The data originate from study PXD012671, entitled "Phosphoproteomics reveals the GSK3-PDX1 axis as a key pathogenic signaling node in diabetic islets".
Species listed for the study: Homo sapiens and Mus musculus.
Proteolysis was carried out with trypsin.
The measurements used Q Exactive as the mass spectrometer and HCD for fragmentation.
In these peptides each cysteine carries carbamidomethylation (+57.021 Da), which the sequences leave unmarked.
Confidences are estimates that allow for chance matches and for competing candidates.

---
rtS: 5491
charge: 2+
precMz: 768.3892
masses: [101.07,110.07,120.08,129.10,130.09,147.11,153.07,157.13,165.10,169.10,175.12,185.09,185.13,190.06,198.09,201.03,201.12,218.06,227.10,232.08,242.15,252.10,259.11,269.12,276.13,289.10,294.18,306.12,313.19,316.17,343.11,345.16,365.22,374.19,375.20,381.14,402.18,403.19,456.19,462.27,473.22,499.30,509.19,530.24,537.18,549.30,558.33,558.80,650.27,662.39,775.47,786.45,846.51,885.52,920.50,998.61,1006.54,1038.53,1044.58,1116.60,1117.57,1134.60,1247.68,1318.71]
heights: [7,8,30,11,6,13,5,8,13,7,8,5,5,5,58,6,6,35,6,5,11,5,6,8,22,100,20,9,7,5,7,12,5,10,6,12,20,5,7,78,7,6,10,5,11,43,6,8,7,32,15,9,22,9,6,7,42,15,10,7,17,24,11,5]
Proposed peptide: GCALQCAILSPAFK (prob. 0.99)
PTMs: only the fixed ones
Molecular formula: C67H110N18O19S2
Calculated mass: 1534.7636 Da
Precursor mass error: +0.2 ppm
Intensity explained: 70%
Backbone bonds with an ion: 12 of 13
Residues the ladder does not order: G1-C2
Peak assignments: 289.10 b3; 462.27 y4; 549.30 y5; 1006.54 y9; 218.06 b2; 662.39 y6; 120.08 imm. F; 1134.60 y10; 846.51 y8; 294.18 y2; 402.18 b4; 1117.57 y10-NH3; 775.47 y7; 147.11 y1; 345.16 internal CAL; 1247.68 y11; 129.10 y1-H2O; 242.15 internal LQ; 374.19 a4; 558.80 y10-H2O 2+; 157.13 internal AL-CO; 101.07 imm. Q; 473.22 internal CALQ; 1116.60 y10-H2O; 169.10 internal PA; 313.19 internal ALQ; 130.09 y1-NH3; 201.12 internal LS; 232.08 internal CA; 185.09 internal SP; 185.13 internal AL; 190.06 a2; 316.17 internal PAF; 365.22 y3; 530.24 b5; 1318.71 y12